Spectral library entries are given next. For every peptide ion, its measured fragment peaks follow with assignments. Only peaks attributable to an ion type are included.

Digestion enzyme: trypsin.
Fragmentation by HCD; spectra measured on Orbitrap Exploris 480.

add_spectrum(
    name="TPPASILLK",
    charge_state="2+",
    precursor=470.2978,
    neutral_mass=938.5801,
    ions={129.1021: (75, "y1-H2O"), 130.0862: (26, "y1-NH3"), 147.1127: (50, "y1"), 171.1127: (100, "a2"), 199.1077: (22, "b2"), 256.1296: (13, "internal PAS"), 260.1971: (11, "y2"), 369.2133: (20, "internal PASI"), 371.2477: (22, "y7^2+"), 373.2809: (11, "y3"), 419.7732: (36, "y8^2+"), 482.2969: (25, "internal PASIL"), 573.3952: (10, "y5"), 595.3808: (11, "internal PASILL"), 644.4336: (15, "y6"), 741.4859: (100, "y7")}
)
Match confidence: high, 99%